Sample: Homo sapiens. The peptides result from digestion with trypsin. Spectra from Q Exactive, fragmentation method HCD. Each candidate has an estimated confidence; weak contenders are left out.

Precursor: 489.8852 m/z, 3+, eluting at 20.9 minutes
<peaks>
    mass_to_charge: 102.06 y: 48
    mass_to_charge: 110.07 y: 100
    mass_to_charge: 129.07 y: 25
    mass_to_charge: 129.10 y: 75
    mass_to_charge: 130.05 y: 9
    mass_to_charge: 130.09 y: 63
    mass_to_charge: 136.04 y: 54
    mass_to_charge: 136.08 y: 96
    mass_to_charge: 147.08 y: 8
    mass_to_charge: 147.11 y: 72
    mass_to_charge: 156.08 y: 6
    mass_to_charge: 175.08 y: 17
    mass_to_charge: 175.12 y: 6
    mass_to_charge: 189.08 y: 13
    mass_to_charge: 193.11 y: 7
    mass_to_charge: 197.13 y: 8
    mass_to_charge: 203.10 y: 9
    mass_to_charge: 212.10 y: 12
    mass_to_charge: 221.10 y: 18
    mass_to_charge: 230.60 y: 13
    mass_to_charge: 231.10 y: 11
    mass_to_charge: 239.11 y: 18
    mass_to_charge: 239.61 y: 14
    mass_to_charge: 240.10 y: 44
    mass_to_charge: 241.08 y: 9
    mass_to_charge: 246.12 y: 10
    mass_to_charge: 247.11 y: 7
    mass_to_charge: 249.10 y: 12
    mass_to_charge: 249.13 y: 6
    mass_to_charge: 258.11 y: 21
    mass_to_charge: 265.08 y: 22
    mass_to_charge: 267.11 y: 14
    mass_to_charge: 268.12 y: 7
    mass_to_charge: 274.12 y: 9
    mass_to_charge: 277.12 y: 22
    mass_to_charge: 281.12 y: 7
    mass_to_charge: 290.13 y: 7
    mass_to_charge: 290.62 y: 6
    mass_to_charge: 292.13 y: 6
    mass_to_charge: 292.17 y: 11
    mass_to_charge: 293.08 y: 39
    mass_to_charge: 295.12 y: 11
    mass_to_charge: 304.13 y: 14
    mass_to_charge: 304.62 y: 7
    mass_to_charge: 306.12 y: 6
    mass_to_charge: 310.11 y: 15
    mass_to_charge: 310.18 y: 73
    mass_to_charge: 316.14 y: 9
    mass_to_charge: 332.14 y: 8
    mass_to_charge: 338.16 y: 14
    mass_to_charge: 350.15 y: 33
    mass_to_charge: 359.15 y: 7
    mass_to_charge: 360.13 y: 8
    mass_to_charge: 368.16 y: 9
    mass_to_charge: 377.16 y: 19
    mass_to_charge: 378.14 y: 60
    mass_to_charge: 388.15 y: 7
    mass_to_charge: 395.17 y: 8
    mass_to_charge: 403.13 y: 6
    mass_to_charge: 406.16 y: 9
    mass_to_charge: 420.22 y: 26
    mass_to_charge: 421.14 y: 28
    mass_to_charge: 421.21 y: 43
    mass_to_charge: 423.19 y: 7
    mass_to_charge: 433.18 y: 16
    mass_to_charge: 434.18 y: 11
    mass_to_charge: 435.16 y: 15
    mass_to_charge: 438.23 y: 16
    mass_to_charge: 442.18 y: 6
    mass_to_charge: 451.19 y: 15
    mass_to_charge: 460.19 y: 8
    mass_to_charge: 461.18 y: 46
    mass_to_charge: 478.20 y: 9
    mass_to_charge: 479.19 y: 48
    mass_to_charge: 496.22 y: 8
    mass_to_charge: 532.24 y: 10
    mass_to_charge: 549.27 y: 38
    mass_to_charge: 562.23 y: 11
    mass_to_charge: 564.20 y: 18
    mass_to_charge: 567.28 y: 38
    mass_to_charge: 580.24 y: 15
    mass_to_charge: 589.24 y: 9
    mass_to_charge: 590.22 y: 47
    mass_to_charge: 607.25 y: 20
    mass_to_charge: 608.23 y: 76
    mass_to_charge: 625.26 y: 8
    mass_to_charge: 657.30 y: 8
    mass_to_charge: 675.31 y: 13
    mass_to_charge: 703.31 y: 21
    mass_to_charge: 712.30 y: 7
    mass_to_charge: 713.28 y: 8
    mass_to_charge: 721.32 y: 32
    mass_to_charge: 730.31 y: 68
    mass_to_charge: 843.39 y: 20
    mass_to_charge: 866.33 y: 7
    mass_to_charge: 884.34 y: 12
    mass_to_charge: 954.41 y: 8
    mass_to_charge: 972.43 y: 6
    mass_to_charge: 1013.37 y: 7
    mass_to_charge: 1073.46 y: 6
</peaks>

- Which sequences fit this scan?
  QEHTELM(+31.99)EQYK
Confidence in the match: 90%
Close rivals: none

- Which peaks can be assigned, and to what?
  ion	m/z
immonium E	102.06
immonium H	110.07
y1-H2O+	129.10
y1-NH3+	130.09
immonium Y	136.08
y2-NH3++	147.08
y1+	147.11
b3-H2O++	189.08
internal-TE-CO	203.10
internal-HT-H2O	221.10
internal-TE	231.10
internal-HT	239.11
b4-H2O++	239.61
b2-H2O+	240.10
b2-NH3+	241.08
internal-EH-H2O	249.10
internal-LM(+31.99)-CO	249.13
b2+	258.11
internal-M(+31.99)E-CO	265.08
internal-EH	267.11
internal-LM(+31.99)	277.12
internal-QY	292.13
y2-H2O+	292.17
internal-M(+31.99)E	293.08
b5-H2O++	304.13
y2+	310.18
internal-EHT-H2O	350.15
internal-EHT	368.16
b3-H2O+	377.16
b3-NH3+	378.14
internal-ELM(+31.99)-H2O	388.15
b3+	395.17
internal-M(+31.99)EQ-H2O	403.13
internal-ELM(+31.99)	406.16
y3-H2O+	420.22
internal-M(+31.99)EQ	421.14
y3-NH3+	421.21
y3+	438.23
b7-H2O++	442.18
b7++	451.19
b4-H2O+	478.20
b4-NH3+	479.19
b4+	496.22
y4-H2O+	549.27
y4+	567.28
b5-H2O+	607.25
b5-NH3+	608.23
b5+	625.26
y5-H2O+	712.30
y5-NH3+	713.28
b6-NH3+	721.32
y5+	730.31
y6+	843.39
b7-NH3+	884.34
y7+	972.43

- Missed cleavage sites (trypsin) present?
  Count: 0.

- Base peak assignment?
  At m/z 110.07: immonium H, corresponding to the immonium ion of histidine.